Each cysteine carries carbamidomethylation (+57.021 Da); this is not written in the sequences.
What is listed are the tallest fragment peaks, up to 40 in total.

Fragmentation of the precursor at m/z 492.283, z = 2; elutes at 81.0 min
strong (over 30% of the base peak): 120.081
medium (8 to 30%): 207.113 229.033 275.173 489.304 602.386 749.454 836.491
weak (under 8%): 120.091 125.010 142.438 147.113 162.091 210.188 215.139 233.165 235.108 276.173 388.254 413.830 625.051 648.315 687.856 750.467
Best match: FSFITLGAK
Match confidence: 99%
Source protein: Signal-induced proliferation-associated 1-like protein 2 (SIPA1L2, Q9P2F8) | Organism: Homo sapiens | Neutral mass: 982.551 Da
Assigned peaks: {"120.081": "imm F", "147.113": "y1", "207.113": "a2", "215.139": "int. IT", "235.108": "b2", "275.173": "y3", "388.254": "y4", "489.304": "y5", "602.386": "y6", "749.454": "y7", "836.491": "y8"}

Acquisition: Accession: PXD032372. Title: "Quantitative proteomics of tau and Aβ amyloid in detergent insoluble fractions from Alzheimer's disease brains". Sampled organism(s): Homo sapiens. Sample details: material: frontal cortex; clinical group: Alzheimer's disease. Digested with trypsin. Measured on Orbitrap Eclipse (HCD).